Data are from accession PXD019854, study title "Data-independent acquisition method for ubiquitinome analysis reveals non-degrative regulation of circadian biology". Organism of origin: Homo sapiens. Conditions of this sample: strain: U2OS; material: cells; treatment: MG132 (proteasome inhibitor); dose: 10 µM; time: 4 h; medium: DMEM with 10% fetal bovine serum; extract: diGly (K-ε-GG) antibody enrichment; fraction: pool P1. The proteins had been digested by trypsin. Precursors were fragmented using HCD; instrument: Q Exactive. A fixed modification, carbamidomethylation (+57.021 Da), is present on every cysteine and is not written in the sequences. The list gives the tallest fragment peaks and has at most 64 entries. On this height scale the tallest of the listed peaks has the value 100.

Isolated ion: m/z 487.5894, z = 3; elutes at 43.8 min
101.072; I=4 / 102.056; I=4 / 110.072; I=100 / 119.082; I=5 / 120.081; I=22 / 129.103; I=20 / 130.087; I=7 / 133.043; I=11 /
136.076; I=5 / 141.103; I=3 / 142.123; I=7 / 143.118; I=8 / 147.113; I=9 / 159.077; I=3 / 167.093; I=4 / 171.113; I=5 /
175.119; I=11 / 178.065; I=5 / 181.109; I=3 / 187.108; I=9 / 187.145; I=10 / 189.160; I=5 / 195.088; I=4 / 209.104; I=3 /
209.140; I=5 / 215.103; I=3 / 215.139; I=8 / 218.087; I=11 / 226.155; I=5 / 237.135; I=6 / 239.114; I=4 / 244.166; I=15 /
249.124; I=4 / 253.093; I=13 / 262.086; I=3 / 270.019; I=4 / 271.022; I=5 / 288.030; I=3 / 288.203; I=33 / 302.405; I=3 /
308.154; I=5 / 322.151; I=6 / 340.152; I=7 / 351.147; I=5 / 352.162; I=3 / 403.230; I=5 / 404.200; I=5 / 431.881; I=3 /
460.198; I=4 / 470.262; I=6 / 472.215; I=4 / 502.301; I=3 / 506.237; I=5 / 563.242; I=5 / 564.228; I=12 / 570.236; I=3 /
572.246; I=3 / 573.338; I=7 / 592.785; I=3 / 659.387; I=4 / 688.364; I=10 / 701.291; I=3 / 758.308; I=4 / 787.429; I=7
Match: ITCGK[+114.0429]VDAVDLR [very strong]
Modified residues: a diglycine remnant of ubiquitin on K5 | Calculated monoisotopic mass: 1459.7453 Da | Precursor error: +0.7 ppm | Share of listed intensity explained: 20% | Protein match: Zinc finger FYVE domain-containing protein 16 (ZFYVE16, Q7Z3T8) | Location: 1368-1379 | Species: Homo sapiens
Ions assigned: y1+ +R 175.119 | y2+ +L 288.203 | y3+ +D 403.230 | y4+ +V 502.301 | y5+ +A 573.338 | y6+ +D 688.364 | y7+ +V 787.429 | b2+ +IT 215.139 | a2+ 187.145 | imm. C(cam) 133.043
Probably co-isolated: HDVM[+15.9949]AHVHTFGHCCPK, charge 4, m/z 487.96; its peaks: y1+ 147.113 | y2+ 244.166 | b2+ 253.093 | b3+ 352.162 | y4+ 564.228 | b5+ 570.236 | y5+ 701.291 | y6+ 758.308